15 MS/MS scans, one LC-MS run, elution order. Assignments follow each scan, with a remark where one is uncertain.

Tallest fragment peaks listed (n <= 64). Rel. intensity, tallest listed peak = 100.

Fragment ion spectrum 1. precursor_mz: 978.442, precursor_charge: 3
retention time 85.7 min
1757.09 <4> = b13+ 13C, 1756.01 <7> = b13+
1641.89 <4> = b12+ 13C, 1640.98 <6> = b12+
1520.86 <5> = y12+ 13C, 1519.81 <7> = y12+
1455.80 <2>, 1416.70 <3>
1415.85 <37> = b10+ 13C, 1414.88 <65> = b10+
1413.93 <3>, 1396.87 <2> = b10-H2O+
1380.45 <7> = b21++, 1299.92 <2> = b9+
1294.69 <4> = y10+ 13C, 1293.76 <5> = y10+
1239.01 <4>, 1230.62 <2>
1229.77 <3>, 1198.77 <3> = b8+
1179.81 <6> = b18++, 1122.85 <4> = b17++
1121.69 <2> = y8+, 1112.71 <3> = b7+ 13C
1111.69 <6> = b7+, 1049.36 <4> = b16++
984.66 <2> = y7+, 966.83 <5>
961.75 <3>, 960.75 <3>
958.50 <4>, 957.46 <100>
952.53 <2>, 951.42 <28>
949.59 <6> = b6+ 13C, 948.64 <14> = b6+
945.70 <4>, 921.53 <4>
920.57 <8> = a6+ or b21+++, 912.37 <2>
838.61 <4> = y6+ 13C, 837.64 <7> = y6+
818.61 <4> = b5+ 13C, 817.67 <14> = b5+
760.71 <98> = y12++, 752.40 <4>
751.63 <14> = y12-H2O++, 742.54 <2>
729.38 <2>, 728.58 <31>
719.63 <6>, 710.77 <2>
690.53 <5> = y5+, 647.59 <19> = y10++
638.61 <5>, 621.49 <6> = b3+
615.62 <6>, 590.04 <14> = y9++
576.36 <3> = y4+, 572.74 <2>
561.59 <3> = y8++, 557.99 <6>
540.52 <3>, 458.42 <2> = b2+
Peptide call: [TMT6plex]-VEYPVMYSTDPEN[Deamidated]GHM[Oxidation]FNC[Carbamidomethyl]IQR [0.95]
PTMs: a TMT 6/10/11-plex tag on the N-terminus, deamidation on N13, oxidation on M16 and carbamidomethylation on C19
Protein match: Glutathione S-transferase 3, mitochondrial (Mgst3, Q9CPU4)
Location: 38-59
Precursor neutral mass: 2932.304 Da

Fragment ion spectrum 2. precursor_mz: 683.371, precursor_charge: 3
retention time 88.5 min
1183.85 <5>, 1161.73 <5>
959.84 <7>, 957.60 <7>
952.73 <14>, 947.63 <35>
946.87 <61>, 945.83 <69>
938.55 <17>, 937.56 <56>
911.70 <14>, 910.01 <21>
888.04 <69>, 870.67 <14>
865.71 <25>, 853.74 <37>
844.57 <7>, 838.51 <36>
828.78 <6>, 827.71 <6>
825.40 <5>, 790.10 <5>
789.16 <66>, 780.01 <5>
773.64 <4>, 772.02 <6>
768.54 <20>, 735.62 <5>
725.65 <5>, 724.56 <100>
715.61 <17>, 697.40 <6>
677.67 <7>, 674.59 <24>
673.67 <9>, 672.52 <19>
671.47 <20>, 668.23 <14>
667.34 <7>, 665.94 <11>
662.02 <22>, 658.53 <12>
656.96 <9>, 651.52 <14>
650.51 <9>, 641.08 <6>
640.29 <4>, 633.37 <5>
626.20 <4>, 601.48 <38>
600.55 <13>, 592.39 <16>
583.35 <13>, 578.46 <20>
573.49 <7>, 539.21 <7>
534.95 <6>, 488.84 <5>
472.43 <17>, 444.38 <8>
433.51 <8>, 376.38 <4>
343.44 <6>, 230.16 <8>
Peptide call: none found
Precursor neutral mass: 2047.091 Da

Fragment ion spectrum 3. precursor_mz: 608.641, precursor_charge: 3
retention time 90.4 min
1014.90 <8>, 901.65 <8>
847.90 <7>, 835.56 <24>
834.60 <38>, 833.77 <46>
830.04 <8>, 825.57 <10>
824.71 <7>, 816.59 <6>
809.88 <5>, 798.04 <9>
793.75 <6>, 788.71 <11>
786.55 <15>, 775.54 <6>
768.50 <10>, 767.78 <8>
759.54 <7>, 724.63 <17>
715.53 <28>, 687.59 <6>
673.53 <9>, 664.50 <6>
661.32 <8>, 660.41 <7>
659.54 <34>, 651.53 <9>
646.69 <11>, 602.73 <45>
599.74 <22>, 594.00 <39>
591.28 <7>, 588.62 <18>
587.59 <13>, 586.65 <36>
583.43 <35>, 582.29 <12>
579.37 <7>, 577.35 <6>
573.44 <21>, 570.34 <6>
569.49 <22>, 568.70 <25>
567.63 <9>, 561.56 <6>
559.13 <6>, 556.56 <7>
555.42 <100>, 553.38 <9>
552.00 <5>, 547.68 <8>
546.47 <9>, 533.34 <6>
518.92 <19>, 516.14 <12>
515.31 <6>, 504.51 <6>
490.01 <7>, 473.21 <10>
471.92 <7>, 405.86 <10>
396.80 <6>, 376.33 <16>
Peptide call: unidentified
Precursor neutral mass: 1822.901 Da

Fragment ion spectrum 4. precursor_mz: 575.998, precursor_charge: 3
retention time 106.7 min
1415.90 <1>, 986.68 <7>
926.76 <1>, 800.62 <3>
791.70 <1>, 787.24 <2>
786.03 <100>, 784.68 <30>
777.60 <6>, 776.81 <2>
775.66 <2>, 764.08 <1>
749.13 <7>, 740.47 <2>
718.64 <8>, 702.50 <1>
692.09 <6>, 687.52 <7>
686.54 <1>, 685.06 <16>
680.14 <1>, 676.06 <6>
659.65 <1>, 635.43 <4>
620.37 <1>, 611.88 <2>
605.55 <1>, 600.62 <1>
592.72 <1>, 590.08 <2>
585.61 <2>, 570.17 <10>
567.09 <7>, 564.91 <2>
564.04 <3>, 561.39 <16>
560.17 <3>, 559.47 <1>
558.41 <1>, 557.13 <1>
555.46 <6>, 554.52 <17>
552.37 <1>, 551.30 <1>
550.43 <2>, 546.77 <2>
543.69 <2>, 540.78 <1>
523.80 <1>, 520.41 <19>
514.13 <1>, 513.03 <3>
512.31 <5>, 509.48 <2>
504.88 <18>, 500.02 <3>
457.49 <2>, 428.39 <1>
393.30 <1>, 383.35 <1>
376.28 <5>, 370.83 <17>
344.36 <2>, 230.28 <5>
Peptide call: not identified
Precursor neutral mass: 1724.972 Da

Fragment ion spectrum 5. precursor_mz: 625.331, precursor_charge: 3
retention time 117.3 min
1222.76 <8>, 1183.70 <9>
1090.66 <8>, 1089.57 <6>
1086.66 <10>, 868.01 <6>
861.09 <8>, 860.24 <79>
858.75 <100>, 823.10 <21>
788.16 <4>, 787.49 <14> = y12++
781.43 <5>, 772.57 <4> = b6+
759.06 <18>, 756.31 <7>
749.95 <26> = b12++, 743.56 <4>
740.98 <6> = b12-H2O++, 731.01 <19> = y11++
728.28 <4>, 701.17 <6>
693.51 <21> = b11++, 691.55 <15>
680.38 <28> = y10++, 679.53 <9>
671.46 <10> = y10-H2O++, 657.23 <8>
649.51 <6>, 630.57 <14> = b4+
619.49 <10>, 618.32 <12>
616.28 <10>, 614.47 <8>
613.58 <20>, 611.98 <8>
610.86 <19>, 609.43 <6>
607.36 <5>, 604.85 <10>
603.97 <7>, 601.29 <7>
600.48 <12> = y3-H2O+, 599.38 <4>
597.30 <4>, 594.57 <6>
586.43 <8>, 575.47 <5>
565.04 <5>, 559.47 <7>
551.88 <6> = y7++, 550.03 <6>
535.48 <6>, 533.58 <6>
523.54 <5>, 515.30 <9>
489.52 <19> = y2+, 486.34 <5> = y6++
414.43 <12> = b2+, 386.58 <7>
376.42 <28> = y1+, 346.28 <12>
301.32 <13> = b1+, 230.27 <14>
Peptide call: [TMT6plex]-AITDAAMMAEELK[TMT6plex], carrying a sodium ion in place of a proton (+21.982 Da) at an undetermined site [0.90]
Precursor neutral mass: 1872.971 Da

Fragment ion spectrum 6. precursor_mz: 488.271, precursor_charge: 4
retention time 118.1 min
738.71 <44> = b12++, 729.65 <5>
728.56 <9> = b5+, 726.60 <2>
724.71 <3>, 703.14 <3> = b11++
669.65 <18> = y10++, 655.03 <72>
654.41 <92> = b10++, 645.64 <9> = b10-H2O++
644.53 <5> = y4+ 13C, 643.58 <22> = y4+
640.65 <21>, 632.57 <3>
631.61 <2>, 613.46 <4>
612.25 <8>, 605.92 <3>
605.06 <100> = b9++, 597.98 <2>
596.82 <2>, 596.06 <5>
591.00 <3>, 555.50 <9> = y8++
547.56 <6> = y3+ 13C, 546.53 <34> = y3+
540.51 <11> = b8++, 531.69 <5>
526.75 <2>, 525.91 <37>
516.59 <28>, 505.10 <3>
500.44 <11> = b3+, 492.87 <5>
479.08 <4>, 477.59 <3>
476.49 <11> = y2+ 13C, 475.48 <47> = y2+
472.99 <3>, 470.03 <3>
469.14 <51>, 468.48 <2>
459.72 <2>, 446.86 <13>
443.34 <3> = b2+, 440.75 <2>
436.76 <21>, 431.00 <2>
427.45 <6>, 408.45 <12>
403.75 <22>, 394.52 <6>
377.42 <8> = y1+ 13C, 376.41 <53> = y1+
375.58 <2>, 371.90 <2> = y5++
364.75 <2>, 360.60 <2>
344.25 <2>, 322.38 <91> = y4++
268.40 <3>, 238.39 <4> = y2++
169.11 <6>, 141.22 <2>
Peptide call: [TMT6plex]-NVGLDIEAEVPAVK[TMT6plex] with a calcium ion in place of two protons (+37.947 Da); the site is not settled [0.90]
Precursor neutral mass: 1949.055 Da

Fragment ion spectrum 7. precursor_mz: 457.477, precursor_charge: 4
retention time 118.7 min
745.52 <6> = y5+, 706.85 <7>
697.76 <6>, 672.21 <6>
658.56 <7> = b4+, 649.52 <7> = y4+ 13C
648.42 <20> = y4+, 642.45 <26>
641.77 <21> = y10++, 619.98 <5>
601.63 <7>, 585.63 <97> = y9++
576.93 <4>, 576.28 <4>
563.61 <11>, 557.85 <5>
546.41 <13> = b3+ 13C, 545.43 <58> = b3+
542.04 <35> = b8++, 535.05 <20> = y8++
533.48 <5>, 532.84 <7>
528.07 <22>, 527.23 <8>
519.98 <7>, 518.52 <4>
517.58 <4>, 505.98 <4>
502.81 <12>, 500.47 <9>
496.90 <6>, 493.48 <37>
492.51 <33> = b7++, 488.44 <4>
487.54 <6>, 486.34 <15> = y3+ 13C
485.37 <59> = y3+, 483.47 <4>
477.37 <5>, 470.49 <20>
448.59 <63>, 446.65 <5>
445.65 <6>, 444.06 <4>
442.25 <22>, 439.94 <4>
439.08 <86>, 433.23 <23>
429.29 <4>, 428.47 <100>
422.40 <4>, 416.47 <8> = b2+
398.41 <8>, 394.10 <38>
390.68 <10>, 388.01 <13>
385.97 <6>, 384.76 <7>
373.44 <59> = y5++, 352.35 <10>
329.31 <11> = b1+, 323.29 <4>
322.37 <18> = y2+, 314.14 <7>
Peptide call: [TMT6plex]-VSELTEGVPYYFR with a calcium ion in place of two protons (+37.947 Da); the site is not settled [0.90]
Protein match: Titin (Ttn, A2ASS6)
Location: 30298-30310
Precursor neutral mass: 1825.879 Da

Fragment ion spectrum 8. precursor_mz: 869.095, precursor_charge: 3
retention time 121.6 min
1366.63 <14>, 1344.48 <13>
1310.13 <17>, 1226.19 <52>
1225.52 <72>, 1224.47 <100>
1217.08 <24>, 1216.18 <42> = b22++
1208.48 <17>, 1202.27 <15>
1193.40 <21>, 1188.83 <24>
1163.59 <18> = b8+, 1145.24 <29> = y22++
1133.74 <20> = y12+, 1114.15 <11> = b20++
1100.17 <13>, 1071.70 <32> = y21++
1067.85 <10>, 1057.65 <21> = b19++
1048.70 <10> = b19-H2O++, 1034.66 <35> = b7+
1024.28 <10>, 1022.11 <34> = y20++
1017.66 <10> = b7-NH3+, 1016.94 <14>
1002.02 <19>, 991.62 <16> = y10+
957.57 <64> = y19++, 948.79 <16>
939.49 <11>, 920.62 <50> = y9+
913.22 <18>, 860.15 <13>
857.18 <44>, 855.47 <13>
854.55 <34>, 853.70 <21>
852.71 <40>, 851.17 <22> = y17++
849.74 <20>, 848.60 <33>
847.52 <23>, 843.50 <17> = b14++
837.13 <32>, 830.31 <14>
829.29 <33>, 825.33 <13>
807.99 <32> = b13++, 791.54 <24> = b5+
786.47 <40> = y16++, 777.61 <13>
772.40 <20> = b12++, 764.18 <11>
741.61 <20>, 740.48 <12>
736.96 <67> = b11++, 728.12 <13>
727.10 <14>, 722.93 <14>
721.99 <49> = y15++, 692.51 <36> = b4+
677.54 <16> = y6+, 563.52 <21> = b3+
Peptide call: [TMT6plex]-SFVEVNEEGTEAAAATAANIGFR with a sodium ion in place of a proton (+21.982 Da) (unlocalised) [0.90]
Protein match: NK13 (Serpinb6b, O08804)
Location: 322-344
Precursor neutral mass: 2604.263 Da

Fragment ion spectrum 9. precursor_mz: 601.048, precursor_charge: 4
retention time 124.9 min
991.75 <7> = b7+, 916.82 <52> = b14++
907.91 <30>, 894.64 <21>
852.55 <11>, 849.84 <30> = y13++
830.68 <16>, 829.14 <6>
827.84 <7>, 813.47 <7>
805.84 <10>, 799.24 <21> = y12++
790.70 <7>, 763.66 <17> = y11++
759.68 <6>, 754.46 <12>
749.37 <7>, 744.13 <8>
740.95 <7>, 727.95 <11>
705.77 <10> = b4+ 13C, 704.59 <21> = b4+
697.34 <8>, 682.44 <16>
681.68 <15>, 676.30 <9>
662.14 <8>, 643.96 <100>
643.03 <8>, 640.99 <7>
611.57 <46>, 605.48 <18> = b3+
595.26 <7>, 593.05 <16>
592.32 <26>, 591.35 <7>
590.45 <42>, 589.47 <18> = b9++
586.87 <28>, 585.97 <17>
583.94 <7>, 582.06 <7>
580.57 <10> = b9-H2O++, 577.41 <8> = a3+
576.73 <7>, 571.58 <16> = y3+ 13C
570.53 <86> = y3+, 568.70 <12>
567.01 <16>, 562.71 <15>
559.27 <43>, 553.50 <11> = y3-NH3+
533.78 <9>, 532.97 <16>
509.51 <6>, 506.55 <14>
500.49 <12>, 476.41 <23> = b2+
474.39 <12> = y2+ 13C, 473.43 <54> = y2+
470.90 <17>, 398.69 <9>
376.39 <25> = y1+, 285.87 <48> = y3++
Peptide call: [TMT6plex]-MDEVTADSVTLSWEPPK[TMT6plex] plus a calcium ion in place of two protons (+37.947 Da), site not determined [0.90]
Protein match: Titin (Ttn, A2ASS6)
Location: 24039-24055
Precursor neutral mass: 2400.163 Da

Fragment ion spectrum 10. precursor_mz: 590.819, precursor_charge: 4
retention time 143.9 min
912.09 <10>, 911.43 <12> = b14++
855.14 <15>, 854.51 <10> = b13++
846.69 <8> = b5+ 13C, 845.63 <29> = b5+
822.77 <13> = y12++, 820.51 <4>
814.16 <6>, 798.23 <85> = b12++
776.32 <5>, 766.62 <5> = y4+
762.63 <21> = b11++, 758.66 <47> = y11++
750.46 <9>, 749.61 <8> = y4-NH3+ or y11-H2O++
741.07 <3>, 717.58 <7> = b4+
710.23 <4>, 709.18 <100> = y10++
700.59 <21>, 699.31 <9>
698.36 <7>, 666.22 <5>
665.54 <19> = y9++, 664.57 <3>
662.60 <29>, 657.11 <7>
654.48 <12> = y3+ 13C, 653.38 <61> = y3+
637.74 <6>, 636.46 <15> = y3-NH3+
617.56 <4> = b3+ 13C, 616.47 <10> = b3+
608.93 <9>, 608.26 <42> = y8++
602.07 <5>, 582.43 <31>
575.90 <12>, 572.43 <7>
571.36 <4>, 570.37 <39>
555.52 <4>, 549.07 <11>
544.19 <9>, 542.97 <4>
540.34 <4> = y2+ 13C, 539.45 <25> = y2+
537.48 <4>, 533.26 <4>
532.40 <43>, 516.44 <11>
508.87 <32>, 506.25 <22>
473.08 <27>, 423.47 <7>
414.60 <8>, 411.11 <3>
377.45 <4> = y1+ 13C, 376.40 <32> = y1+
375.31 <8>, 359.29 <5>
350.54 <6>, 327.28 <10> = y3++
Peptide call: [TMT6plex]-LSWTQVSNEVQALNYK[TMT6plex] + a sodium ion in place of a proton (+21.982 Da) (site open) [0.90]
Protein match: Titin (Ttn, A2ASS6)
Location: 26636-26651
Precursor neutral mass: 2359.247 Da

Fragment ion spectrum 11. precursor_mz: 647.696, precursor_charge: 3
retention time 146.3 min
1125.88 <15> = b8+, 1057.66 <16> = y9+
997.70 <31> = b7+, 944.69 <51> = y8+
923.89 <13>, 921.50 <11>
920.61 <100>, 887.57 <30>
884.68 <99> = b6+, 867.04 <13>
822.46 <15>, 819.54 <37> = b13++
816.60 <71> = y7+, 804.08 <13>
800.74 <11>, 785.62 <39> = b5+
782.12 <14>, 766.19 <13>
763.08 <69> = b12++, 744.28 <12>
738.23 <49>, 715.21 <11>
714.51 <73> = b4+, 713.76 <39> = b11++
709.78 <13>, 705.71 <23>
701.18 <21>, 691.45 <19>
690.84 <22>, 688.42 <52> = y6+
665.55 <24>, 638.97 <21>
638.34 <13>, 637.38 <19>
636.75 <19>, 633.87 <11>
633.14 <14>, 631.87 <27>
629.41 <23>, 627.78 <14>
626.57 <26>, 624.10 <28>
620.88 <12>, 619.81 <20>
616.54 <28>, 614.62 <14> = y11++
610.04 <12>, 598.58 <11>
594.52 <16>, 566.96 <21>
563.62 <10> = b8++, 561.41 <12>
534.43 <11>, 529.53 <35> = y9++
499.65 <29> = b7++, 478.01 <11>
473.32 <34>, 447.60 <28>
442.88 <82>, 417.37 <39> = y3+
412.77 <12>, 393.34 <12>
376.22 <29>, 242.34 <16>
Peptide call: [TMT6plex]-NLWAAVLQQN[Deamidated]GVLER [0.80]
Precursor neutral mass: 1940.066 Da

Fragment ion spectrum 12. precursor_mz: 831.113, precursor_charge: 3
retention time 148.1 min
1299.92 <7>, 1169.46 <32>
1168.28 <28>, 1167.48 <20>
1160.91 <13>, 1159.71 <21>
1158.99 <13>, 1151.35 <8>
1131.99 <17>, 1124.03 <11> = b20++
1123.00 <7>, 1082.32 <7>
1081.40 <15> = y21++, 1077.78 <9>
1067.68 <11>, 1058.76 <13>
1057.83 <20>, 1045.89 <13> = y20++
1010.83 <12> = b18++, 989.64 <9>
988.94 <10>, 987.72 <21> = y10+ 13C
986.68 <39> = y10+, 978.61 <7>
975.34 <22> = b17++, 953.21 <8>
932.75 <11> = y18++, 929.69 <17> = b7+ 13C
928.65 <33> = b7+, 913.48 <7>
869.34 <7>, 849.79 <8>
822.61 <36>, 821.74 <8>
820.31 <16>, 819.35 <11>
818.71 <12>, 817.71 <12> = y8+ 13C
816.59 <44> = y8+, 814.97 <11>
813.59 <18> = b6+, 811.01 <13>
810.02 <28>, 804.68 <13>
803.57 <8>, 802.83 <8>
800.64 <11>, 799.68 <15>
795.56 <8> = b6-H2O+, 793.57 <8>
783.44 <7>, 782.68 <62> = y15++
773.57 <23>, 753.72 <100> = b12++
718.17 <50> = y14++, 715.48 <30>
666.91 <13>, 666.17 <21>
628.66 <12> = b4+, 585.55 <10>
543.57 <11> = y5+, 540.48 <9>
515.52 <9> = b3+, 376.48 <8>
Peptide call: [TMT6plex]-TALINADELPTDVASGEALLAR with a sodium ion in place of a proton (+21.982 Da) (unlocalised) [0.90]
Protein match: Spectrin alpha chain, erythrocytic 1 (Spta1, P08032)
Location: 388-409
Precursor neutral mass: 2490.317 Da

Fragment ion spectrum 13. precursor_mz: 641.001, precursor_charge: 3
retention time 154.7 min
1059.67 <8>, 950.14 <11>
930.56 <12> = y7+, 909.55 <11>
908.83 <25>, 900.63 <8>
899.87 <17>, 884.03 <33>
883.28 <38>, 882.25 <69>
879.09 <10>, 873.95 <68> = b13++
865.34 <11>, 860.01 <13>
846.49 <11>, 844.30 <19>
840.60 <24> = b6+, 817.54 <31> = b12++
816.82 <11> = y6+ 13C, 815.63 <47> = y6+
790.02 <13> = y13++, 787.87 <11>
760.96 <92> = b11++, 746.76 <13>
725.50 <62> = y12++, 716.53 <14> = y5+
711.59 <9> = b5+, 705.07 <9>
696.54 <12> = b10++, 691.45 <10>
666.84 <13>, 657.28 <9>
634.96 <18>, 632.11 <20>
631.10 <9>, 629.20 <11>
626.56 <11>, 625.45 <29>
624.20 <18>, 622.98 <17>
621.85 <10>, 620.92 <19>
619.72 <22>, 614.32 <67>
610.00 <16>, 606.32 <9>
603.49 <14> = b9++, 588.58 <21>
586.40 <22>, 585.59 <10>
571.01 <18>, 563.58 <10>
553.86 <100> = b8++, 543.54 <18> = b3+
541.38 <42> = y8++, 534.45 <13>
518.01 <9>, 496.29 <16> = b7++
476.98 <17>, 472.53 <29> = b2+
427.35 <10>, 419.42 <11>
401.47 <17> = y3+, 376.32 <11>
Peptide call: [TMT6plex]-LEAPAEEDVWEILR with a sodium ion in place of a proton (+21.982 Da); the site is not settled [0.90]
Protein match: Myosin-binding protein C, cardiac-type (Mybpc3, O70468)
Location: 309-322
Precursor neutral mass: 1919.981 Da

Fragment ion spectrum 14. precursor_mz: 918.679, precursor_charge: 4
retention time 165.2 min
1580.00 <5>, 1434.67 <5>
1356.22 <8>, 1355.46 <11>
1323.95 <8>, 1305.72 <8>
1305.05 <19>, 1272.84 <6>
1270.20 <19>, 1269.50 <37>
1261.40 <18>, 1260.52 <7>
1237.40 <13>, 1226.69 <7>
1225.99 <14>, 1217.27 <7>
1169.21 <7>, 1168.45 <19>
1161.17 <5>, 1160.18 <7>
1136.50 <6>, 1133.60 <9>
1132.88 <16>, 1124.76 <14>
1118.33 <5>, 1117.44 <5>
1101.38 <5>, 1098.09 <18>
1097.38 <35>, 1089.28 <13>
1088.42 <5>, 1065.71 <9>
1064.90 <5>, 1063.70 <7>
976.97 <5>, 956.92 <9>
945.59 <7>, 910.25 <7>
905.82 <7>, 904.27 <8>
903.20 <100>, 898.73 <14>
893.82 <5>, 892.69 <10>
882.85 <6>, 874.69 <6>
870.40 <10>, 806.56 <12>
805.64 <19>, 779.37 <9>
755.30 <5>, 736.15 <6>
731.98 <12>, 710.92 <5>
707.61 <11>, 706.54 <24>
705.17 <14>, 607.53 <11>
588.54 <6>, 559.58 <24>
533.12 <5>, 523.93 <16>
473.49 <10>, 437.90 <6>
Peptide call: no confident match
Precursor neutral mass: 3670.687 Da

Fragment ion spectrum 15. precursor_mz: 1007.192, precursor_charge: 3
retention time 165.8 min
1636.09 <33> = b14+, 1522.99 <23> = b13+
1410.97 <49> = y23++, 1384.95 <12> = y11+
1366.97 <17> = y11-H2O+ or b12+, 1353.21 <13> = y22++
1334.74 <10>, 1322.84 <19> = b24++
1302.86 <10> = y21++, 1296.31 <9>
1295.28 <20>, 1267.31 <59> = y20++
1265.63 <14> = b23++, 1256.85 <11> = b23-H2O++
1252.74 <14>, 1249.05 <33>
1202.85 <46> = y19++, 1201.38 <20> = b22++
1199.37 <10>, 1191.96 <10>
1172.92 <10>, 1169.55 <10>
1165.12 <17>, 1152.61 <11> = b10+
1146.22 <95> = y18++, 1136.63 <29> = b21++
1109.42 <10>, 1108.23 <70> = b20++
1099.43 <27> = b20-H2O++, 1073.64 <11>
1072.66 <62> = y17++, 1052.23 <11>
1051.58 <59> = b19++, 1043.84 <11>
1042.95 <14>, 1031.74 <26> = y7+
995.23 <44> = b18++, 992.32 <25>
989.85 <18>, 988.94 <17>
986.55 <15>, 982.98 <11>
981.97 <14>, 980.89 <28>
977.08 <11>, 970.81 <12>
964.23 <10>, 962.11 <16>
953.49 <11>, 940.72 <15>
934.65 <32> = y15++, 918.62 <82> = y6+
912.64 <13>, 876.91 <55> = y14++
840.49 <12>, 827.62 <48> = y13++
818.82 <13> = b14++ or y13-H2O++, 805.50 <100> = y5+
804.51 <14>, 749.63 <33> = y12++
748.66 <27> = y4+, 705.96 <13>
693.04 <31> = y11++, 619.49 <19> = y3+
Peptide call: AQDTAELFFEDVRLPANALLGEENK[TMT6plex] [0.99]
PTMs: a TMT 6/10/11-plex tag on K25
Protein match: Long-chain specific acyl-CoA dehydrogenase, mitochondrial (Acadl, P51174)
Location: 255-279
Precursor neutral mass: 3018.554 Da

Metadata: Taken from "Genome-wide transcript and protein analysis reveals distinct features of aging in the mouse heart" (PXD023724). In terms of species, the sample is from Mus musculus. Cross-sectional aging study of hearts from genetically diverse Diversity Outbred mice at 6, 12 and 18 months of age, combining transcriptome and TMT proteome data to find age-related changes and genetic loci modulating them. Ten mice of mixed age and sex were labelled per TMT 10-plex batch, and each batch was fractionated. Conditions of this sample: strain: Diversity Outbred; material: heart; mixed in run: 10 mice of ages 6, 12 and 18 months, both sexes. Digest: trypsin. Instrument = Orbitrap Fusion; fragmentation = CID. The fragment scans are low resolution (about ±0.5 m/z).